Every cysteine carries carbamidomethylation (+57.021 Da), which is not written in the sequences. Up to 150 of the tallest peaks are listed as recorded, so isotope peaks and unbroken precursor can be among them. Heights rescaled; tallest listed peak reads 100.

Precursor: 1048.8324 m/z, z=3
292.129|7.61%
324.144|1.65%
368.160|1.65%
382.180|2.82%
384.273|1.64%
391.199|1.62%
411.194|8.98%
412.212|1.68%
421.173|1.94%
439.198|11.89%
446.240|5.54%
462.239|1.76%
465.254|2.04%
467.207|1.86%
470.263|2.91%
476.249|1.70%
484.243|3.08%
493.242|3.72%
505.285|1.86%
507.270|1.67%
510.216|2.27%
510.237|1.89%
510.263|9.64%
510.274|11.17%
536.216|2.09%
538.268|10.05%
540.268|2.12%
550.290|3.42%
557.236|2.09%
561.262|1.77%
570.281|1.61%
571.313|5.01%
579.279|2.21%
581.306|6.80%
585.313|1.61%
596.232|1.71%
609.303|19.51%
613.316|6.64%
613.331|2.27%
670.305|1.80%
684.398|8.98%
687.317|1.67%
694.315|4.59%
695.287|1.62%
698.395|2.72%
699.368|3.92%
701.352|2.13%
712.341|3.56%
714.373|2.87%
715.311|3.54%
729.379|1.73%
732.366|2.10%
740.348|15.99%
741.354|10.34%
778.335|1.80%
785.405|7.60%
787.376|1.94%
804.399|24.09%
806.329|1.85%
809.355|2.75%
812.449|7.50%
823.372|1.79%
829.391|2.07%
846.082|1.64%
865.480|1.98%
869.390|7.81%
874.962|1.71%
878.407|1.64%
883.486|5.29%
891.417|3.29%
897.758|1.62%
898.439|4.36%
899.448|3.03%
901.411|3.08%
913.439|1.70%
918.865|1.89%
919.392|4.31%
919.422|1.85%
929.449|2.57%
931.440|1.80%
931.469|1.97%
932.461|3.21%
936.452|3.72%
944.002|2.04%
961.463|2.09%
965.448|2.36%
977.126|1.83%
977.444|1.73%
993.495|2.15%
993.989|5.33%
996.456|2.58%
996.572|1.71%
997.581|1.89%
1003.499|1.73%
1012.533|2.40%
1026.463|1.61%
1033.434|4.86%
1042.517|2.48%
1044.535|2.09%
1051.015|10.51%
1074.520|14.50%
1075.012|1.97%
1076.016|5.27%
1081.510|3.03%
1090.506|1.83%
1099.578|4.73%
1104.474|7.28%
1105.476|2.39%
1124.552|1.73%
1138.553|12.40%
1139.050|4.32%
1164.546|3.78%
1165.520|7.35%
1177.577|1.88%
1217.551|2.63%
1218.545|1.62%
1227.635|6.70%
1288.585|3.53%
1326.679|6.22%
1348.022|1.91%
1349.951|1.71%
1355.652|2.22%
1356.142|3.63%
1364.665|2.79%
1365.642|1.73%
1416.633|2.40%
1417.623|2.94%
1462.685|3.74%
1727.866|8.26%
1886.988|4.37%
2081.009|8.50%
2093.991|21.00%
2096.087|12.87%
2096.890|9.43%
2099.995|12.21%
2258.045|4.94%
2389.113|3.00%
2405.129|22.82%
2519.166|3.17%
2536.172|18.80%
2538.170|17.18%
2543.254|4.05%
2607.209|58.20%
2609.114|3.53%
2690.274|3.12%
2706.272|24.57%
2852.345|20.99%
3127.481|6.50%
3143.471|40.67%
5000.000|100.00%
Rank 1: GYAFVAMEQYQEAQMAVQSLNATPFHGR (confidence 99%)
Chemical formula: C139H206N38O42S2
Error: +5.1 ppm
Share of listed intensity explained: 36%
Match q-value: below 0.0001
Order not fixed by the main ion series: G1-Y2, Y10-Q11, A13-M15, L20-N21, P24-R28
Annotation: y5 613.316, y6 714.373, y7 785.405, y9 1012.533, y10 1099.578, y10++ 550.290, y11 1227.635, y12 1326.679, y13++ 699.368, y16 1727.866, y19++ 1074.520, y20++ 1138.553, y21 2405.129, y22 2536.172, y23 2607.209, y24 2706.272, y26++ 1462.685, b3 292.129, b4 439.198, b5 538.268, b6 609.303, b7 740.348, b8 869.390, b11 1288.585, b12 1417.623, y20-H2O 2258.045, y22-NH3 2519.166, a5 510.274, a6 581.306, int(EQY) 421.173, b7 isotope 741.354, y19++ isotope 1075.012, y20++ isotope 1139.050

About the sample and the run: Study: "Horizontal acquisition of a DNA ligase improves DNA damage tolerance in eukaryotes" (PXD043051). The sample originates from Adineta vaga. Recorded for this sample: material: whole animal soluble protein extract. Enzyme used for proteolysis: trypsin. Tandem mass spectra were obtained on timsTOF Pro.